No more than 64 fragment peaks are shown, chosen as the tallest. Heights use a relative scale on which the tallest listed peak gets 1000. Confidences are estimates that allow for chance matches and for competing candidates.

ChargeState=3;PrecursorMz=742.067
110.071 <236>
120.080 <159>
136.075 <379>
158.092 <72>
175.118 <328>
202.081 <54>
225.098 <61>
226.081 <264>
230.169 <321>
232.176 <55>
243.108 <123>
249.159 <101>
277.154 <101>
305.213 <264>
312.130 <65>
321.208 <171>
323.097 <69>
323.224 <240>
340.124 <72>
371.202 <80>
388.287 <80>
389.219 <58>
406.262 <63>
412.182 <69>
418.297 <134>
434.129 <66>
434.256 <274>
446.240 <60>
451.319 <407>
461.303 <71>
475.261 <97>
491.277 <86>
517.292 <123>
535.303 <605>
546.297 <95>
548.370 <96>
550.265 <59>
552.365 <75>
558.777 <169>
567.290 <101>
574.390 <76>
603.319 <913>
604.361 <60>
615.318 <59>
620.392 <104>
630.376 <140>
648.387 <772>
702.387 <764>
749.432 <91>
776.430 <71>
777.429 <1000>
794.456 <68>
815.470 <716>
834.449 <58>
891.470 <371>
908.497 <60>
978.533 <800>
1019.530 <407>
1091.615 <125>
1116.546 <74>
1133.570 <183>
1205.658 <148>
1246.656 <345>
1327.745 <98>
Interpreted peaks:
m/z 136.075: immonium Y
m/z 158.092: y1-NH3
m/z 175.118: y1
m/z 202.081: int(SN)
m/z 243.108: int(NQ)
m/z 249.159: int(LY-CO)
m/z 277.154: int(LY)
m/z 305.213: whole tag
m/z 371.202: y3-NH3
m/z 406.262: a1
m/z 434.256: b1
m/z 475.261: y4
m/z 517.292: b2-H2O
m/z 535.303: b2
m/z 546.297: y5
m/z 603.319: y6
m/z 620.392: a3
m/z 630.376: b3-H2O
m/z 648.387: b3
m/z 702.387: y7
m/z 749.432: a4
m/z 777.429: b4
m/z 815.470: y8
m/z 891.470: b5
m/z 978.533: y9
m/z 1019.530: b6
m/z 1091.615: y10
m/z 1116.546: b7-NH3
m/z 1133.570: b7
m/z 1205.658: y11
m/z 1246.656: b8
Top candidate: [TMTpro]-ETLENQNLYLVGASNVR
Match confidence: 99%
Modified residues: a TMTpro tag on the N-terminus
Molecular formula: C90[13C]7H159N25[15N]2O32
Calculated monoisotopic mass: 2223.1820 Da
Protein's organism: Mus musculus
Measured neutral mass: 2223.179 Da
Residues whose order the peaks leave open: S14-V16

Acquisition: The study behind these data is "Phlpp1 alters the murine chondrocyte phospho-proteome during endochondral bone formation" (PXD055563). Taxonomy: Mus musculus. Proteolysis: trypsin. The instrument used was Orbitrap Fusion Lumos.